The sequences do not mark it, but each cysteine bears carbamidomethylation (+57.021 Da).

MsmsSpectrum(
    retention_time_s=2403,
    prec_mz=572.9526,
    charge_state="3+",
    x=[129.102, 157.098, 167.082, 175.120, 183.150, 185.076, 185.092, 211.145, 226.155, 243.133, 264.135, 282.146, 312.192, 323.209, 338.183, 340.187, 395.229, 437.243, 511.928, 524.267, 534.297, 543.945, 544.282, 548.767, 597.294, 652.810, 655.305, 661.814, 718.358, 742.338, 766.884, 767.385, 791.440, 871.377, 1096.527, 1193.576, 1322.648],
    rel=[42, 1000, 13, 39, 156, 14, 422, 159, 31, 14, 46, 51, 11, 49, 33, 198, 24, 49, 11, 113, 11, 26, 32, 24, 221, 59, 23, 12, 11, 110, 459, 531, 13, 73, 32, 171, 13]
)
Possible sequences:
1. SPPLEPPKESMWYR (prob. 99%)
Modifications: none
Calculated mass: 1715.8341 Da
Error: +1.1 ppm
Explained intensity: 94%
Source protein: Paraneoplastic antigen-like protein 5 (PNMA5, Q96PV4)
Location: 144-157
Taxon: Homo sapiens
Order taken from the database: P7-K8
Explained peaks: 157.098 = a2, 767.385 = y12²⁺ 13C, 766.884 = y12²⁺, 185.092 = b2, 597.294 = b11²⁺, 340.187 = internal PLE, 211.145 = internal PL, 183.150 = internal PL-CO, 524.267 = b5, 742.338 = y5, 871.377 = y6, 652.810 = y10-H2O²⁺, 282.146 = b3, 437.243 = internal PPLE, 323.209 = internal PPK, 264.135 = b3-H2O, 175.120 = y1, 338.183 = y2, 1096.527 = y8, 544.282 = y13³⁺ 13C, 226.155 = internal PK, 543.945 = y13³⁺, 548.767 = y8²⁺, 395.229 = b4, 655.305 = y4, 243.133 = internal LE, 167.082 = b2-H2O, 661.814 = y10²⁺, 718.358 = y11²⁺, 534.297 = internal PPLEP

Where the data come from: Sample: Homo sapiens. Enzyme: trypsin. How were the ions fragmented? By HCD.